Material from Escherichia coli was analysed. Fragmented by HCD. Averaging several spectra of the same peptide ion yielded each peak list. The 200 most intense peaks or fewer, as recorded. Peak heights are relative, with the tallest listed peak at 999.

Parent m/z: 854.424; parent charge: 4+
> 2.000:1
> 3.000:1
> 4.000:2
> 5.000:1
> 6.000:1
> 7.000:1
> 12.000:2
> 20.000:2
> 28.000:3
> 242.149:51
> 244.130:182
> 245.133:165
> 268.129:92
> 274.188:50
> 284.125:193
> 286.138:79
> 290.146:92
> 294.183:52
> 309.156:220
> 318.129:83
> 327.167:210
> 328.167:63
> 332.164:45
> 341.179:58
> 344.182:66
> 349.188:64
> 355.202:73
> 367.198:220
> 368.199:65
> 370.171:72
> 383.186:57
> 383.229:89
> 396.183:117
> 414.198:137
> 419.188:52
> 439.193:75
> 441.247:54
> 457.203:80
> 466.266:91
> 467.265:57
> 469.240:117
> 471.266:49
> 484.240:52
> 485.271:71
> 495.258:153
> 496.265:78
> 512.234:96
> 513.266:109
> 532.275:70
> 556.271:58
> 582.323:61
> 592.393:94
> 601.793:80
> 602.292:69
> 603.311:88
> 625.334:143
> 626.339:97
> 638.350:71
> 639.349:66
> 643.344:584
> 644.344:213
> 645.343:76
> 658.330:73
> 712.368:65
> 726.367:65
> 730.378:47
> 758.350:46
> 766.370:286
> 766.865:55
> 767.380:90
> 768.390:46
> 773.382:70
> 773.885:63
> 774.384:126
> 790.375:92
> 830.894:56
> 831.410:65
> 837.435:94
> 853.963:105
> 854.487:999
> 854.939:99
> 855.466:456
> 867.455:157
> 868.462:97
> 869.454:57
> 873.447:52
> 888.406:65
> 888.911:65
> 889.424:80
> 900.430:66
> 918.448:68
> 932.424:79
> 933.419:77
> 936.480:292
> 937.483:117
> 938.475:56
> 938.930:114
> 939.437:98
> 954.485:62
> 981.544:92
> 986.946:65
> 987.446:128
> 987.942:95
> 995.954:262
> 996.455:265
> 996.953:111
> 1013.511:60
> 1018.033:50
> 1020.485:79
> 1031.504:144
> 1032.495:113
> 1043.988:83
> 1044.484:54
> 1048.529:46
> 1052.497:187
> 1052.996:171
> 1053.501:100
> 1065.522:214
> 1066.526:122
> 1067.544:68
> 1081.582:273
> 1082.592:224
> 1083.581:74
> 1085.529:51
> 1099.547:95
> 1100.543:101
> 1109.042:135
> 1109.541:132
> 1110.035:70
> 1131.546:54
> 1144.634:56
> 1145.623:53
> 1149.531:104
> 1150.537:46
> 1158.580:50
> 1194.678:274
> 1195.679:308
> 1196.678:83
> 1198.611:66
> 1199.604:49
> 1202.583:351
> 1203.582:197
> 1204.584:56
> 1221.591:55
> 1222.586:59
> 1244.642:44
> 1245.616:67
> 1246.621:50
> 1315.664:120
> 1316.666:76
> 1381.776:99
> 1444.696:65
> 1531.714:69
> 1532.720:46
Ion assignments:
ion	m/z
y2 +DR	290.146
y3 +E	419.188
y4 +L	532.275
y5 +A	603.311
y6 +Y	766.370
y8 +GI	936.480
y9 +E	1065.522
y10 +H	1202.583
y10++	601.793
y11 +I	1315.664
y11++	658.330
y12 +E	1444.696
y13++ +T	773.382
y14++ +D	830.894
y15++ +D	888.406
y16++ +T	938.930
y17++ +N	995.954
y18++ +I	1052.497
y19++ +L	1109.042
y20++ +V	1158.580
y21++ +Q	1222.586
b3 +LMS	332.164
b6 +PTI	643.344
b7 +S	730.378
b11	1099.547
b12 +V	1198.611
y17-H2O++	986.946
y17-NH3++	987.446
y18-NH3++	1043.988
b6-H2O	625.334
b7-H2O	712.368
int SPT-H2O	268.129
int SPT	286.138
int TEI	344.182
int ISPG	355.202
int PGSQ	370.171
int PGSQV	469.240
int PGSQVL	582.323
y10++ isotope	602.292
b6-H2O isotope	626.339
b6 isotope	644.344
b6 2nd isotope	645.343
y6 isotope	767.380
y6 2nd isotope	768.390
y13++ isotope	773.885
y14++ isotope	831.410
y15++ isotope	888.911
y15++ 2nd isotope	889.424
y8 isotope	937.483
y8 2nd isotope	938.475
y16++ isotope	939.437
y17-NH3++ isotope	987.942
y17++ isotope	996.455
y17++ 2nd isotope	996.953
y18-NH3++ isotope	1044.484
y18++ isotope	1052.996
y18++ 2nd isotope	1053.501
y9 isotope	1066.526
y9 2nd isotope	1067.544
b11 isotope	1100.543
y19++ isotope	1109.541
y19++ 2nd isotope	1110.035
b12 isotope	1199.604
y10 isotope	1203.582
y10 2nd isotope	1204.584
y11 isotope	1316.666
Proposed peptide: LMSPTISPGSQVLINTDDTEIHEGIYALEDR
Reliability: 0.99
Modified residues: none
Formula: C147H236N38O53S
Explained intensity: 46%
Cleavages seen: 22 of 30